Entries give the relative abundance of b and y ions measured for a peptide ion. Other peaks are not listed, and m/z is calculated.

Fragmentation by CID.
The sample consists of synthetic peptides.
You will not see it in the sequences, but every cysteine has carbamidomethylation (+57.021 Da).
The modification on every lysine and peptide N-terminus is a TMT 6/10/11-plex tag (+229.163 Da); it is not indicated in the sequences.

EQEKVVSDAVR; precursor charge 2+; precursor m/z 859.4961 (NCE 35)
274.187 (3) (y2);
345.224 (62) (y3);
359.213 (13) (b1);
460.251 (2) (y4);
487.271 (7) (b2);
536.824 (2) (b5 2+);
547.283 (7) (y5);
551.843 (12) (y8 2+);
586.358 (11) (b6 2+);
616.314 (16) (b3);
629.874 (1) (b7 2+);
646.352 (8) (y6);
680.393 (28) (y10 2+);
687.387 (64) (b8 2+);
722.906 (41) (b9 2+);
745.420 (4) (y7);
772.440 (46) (b10 2+);
973.572 (30) (b4);
1072.640 (5) (b5);
1102.678 (29) (y8);
1171.709 (17) (b6);
1231.721 (2) (y9);
1258.741 (7) (b7);
1359.779 (8) (y10);
1373.768 (100) (b8);
1444.805 (13) (b9);
1543.873 (25) (b10)

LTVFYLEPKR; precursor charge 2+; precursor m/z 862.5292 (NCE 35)
343.254 (22) (b1);
444.302 (28) (b2);
517.813 (2) (y6 2+);
532.377 (1) (y2);
543.370 (30) (b3);
591.348 (2) (y7 2+);
629.430 (100) (y3);
640.882 (2) (y8 2+);
690.439 (40) (b4);
691.406 (18) (y9 2+);
758.472 (19) (y4);
775.473 (13) (b9 2+);
853.502 (48) (b5);
871.556 (18) (y5);
966.586 (27) (b6);
1034.620 (32) (y6);
1095.629 (79) (b7);
1181.688 (54) (y7);
1280.756 (21) (y8);
1381.804 (43) (y9);
1549.939 (15) (b9)

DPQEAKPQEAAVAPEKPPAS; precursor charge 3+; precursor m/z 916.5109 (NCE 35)
345.197 (17) (b1);
371.193 (8) (y4);
477.777 (1) (y7 2+);
513.295 (1) (y8 2+);
564.327 (17) (b6 2+);
570.308 (2) (b3);
676.882 (8) (b8 2+);
699.351 (7) (b4);
728.450 (12) (y5);
741.404 (27) (b9 2+);
770.388 (4) (b5);
776.922 (31) (b10 2+);
810.943 (3) (y14 2+);
812.441 (73) (b11 2+);
857.493 (2) (y6);
861.975 (89) (b12 2+);
897.494 (100) (b13 2+);
946.020 (1) (b14 2+);
954.546 (69) (y7);
989.572 (3) (y15 2+);
1010.541 (9) (b15 2+);
1025.091 (6) (y16 2+);
1025.583 (39) (y8);
1089.612 (2) (y17 2+);
1124.651 (11) (y9);
1127.646 (11) (b6);
1189.170 (24) (b16 2+);
1195.688 (7) (y10);
1202.168 (41) (y19 2+);
1266.725 (6) (y11);
1395.768 (2) (y12);
1620.879 (5) (y14);
1623.874 (1) (b11);
1722.943 (1) (b12);
1793.980 (3) (b13)

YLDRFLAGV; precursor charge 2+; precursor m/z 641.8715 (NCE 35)
246.145 (2) (y3);
359.229 (5) (y4);
389.216 (25) (y7 2+);
393.234 (18) (b1);
462.761 (17) (b5 2+);
506.297 (15) (y5);
519.303 (32) (b6 2+);
554.821 (84) (b7 2+);
583.332 (40) (b8 2+);
621.345 (100) (b3);
662.398 (90) (y6);
777.425 (18) (y7);
890.509 (29) (y8);
924.514 (2) (b5);
1037.598 (5) (b6);
1108.635 (8) (b7);
1165.657 (2) (b8)

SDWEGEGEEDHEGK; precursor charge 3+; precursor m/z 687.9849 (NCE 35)
317.202 (3) (b1);
350.203 (27) (y4 2+);
376.276 (8) (y1);
407.716 (8) (y5 2+);
432.229 (36) (b2);
433.297 (100) (y2);
472.238 (8) (y6 2+);
536.759 (2) (y7 2+);
562.340 (74) (y3);
565.270 (34) (y8 2+);
618.308 (8) (b3);
629.791 (4) (y9 2+);
658.302 (31) (y10 2+);
699.399 (17) (y4);
722.823 (2) (y11 2+);
747.351 (30) (b4);
750.807 (43) (b11 2+);
804.373 (10) (b5);
814.426 (12) (y5);
815.863 (82) (y12 2+);
843.839 (7) (b13 2+);
873.376 (3) (y13 2+);
933.415 (32) (b6);
943.468 (10) (y6);
990.437 (8) (b7);
1119.479 (16) (b8);
1129.532 (3) (y8);
1248.522 (13) (b9);
1315.596 (2) (y10);
1363.549 (30) (b10)